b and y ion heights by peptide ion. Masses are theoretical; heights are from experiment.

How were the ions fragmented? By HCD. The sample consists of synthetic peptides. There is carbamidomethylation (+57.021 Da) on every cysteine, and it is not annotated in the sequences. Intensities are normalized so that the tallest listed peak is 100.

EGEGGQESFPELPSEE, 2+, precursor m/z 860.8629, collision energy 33
148.060 -- 8 y1
187.071 -- 5 b2
277.103 -- 12 y2
316.114 -- 3 b3
364.135 -- 13 y3
461.188 -- 100 y4
558.215 -- 5 b6
574.272 -- 12 y5
687.258 -- 3 b7
774.290 -- 5 b8
800.367 -- 10 y7
921.358 -- 8 b9
1147.454 -- 4 b11
1260.538 -- 2 b12

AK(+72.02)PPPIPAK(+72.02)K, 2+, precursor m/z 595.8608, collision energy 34
147.113 -- 27 y1
272.160 -- 35 b2
347.229 -- 6 y2
363.231 -- 6 y6^2+
369.213 -- 11 b3
387.231 -- 3 b7^2+
411.758 -- 78 y7^2+
460.284 -- 82 y8^2+
515.319 -- 48 y4
725.456 -- 33 y6
773.456 -- 5 b7
822.508 -- 44 y7
844.493 -- 3 b8
919.561 -- 100 y8

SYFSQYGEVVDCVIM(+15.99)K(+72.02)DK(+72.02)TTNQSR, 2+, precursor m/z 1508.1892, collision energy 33
175.119 -- 31 y1
251.103 -- 60 b2
390.210 -- 25 y3
398.171 -- 40 b3
504.252 -- 29 y4
605.300 -- 59 y5
706.348 -- 62 y6
906.464 -- 100 y7
1021.491 -- 73 y8
1221.607 -- 35 y9
1368.642 -- 51 y10

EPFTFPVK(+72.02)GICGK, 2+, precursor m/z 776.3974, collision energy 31
147.113 -- 61 y1
204.134 -- 58 y2
227.103 -- 100 b2
364.165 -- 2 y3
374.171 -- 43 b3
534.270 -- 19 y5
538.277 -- 17 b9^2+
622.287 -- 8 b5
719.340 -- 14 b6
1178.624 -- 5 y10
1348.661 -- 2 b11

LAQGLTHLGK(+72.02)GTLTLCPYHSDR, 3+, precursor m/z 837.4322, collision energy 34
175.119 -- 34 y1
185.128 -- 12 b2
257.622 -- 3 y4^2+
313.187 -- 7 b3
370.208 -- 5 b4
377.178 -- 11 y3
387.680 -- 14 y6^2+
467.695 -- 13 y7^2+
514.237 -- 11 y4
574.825 -- 4 b11^2+
625.349 -- 4 b12^2+
677.300 -- 7 y5
721.399 -- 7 b7
732.414 -- 4 b14^2+
774.353 -- 100 y6
834.483 -- 10 b8
1091.621 -- 8 b10
1148.642 -- 5 b11
1249.690 -- 8 b12
1362.774 -- 5 b13
1463.822 -- 4 b14

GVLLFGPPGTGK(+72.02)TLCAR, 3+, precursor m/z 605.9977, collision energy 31
157.097 -- 35 b2
175.119 -- 17 y1
246.156 -- 9 y2
270.181 -- 100 b3
383.265 -- 9 b4
410.721 -- 1 y6^2+
439.232 -- 5 y7^2+
489.755 -- 7 y8^2+
518.266 -- 1 y9^2+
530.334 -- 2 b5
587.355 -- 3 b6
643.830 -- 89 y12^2+
684.408 -- 2 b7
838.482 -- 1 b9
877.456 -- 6 y7
978.504 -- 1 y8
996.551 -- 1 b11
1035.525 -- 1 y9

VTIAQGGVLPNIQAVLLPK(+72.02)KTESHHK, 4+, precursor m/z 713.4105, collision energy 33
147.113 -- 8 y1
201.123 -- 13 b2
284.172 -- 16 y2
314.207 -- 10 b3
385.245 -- 8 b4
421.231 -- 4 y3
508.263 -- 8 y4
513.303 -- 5 b5
570.325 -- 3 b6
582.312 -- 51 y9^2+
627.346 -- 9 b7
637.305 -- 4 y5
638.854 -- 19 y10^2+
671.381 -- 12 y17^3+
695.396 -- 20 y11^2+
709.076 -- 6 y18^3+
726.414 -- 20 b8
738.353 -- 17 y6
744.930 -- 14 y12^2+
780.449 -- 46 y13^2+
839.499 -- 14 b9
844.478 -- 25 y14^2+
866.448 -- 14 y7
901.020 -- 10 y15^2+
958.042 -- 11 y16^2+
1006.568 -- 38 y17^2+
1050.594 -- 10 b11
1063.110 -- 8 y18^2+
1163.617 -- 100 y9
1169.666 -- 4 y21^2+
1276.701 -- 19 y10
1389.785 -- 21 y11
1488.853 -- 6 y12
1559.890 -- 5 y13

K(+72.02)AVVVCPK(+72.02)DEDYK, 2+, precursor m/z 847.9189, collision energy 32
147.113 -- 3 y1
272.160 -- 53 b2
310.176 -- 9 y2
371.229 -- 100 b3
425.203 -- 3 y3
470.297 -- 26 b4
483.724 -- 2 y7^2+
554.246 -- 5 y4
569.366 -- 5 b5
669.273 -- 7 y5
869.389 -- 3 y6
966.441 -- 35 y7
1385.662 -- 1 b11

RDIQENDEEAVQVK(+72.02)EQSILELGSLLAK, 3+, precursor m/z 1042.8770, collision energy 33
147.113 -- 34 y1
218.150 -- 36 y2
331.234 -- 24 y3
444.318 -- 17 y4
513.278 -- 22 b4
531.350 -- 16 y5
565.241 -- 29 b9^2+
588.372 -- 56 y6
600.760 -- 41 b10^2+
642.321 -- 18 b5
650.294 -- 11 b11^2+
701.456 -- 41 y7
714.323 -- 12 b12^2+
756.363 -- 18 b6
763.858 -- 8 b13^2+
830.498 -- 36 y8
871.390 -- 34 b7
943.582 -- 71 y9
1000.433 -- 34 b8
1056.666 -- 26 y10
1129.476 -- 44 b9
1143.698 -- 46 y11
1200.513 -- 100 b10
1271.757 -- 27 y12
1299.581 -- 89 b11
1400.800 -- 38 y13
1427.640 -- 66 b12
1526.708 -- 48 b13
1600.916 -- 20 y14
1699.984 -- 7 y15
1726.824 -- 8 b14

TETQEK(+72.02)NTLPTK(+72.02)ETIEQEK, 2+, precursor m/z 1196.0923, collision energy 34
231.098 -- 18 b2
533.257 -- 16 y4
747.388 -- 13 y6
876.431 -- 13 y7
903.405 -- 11 b7
1274.647 -- 100 y10
1387.731 -- 16 y11
1602.822 -- 13 y13

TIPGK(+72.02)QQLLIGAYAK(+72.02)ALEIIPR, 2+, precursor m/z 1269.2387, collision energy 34
175.119 -- 6 y1
215.139 -- 2 b2
272.172 -- 24 y2
385.256 -- 11 y3
498.340 -- 13 y4
627.382 -- 7 y5
740.466 -- 5 y6
811.504 -- 12 y7
825.446 -- 2 b7
938.531 -- 2 b8
1011.620 -- 9 y8
1082.657 -- 13 y9
1162.173 -- 2 y20^2+
1245.720 -- 20 y10
1316.757 -- 14 y11
1373.779 -- 100 y12
1486.863 -- 50 y13
1599.947 -- 35 y14
1713.031 -- 15 y15
1841.089 -- 10 y16
1969.148 -- 5 y17

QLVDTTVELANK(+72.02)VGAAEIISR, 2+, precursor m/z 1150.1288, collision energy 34
175.119 -- 73 y1
242.150 -- 31 b2
262.151 -- 17 y2
341.218 -- 32 b3
375.235 -- 20 y3
456.245 -- 6 b4
488.319 -- 26 y4
557.293 -- 6 b5
617.362 -- 16 y5
658.341 -- 7 b6
688.399 -- 17 y6
757.409 -- 6 b7
759.436 -- 16 y7
816.457 -- 90 y8
915.526 -- 63 y9
1115.642 -- 35 y10
1229.685 -- 69 y11
1300.722 -- 100 y12
1413.806 -- 58 y13
1542.849 -- 91 y14
1641.917 -- 34 y15
1742.965 -- 17 y16
1844.012 -- 12 y17
1959.039 -- 17 y18

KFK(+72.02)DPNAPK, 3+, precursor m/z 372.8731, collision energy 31
147.113 -- 100 y1
244.166 -- 74 y2
263.653 -- 38 y5^2+
296.160 -- 23 b4^2+
315.203 -- 77 y3
344.687 -- 13 b5^2+
401.708 -- 25 b6^2+
421.224 -- 4 y7^2+
429.246 -- 23 y4
437.227 -- 8 b7^2+
476.287 -- 2 b3
485.753 -- 9 b8^2+
526.298 -- 50 y5
591.314 -- 77 b4
641.325 -- 18 y6
688.366 -- 8 b5
802.409 -- 8 b6
841.441 -- 8 y7
873.446 -- 1 b7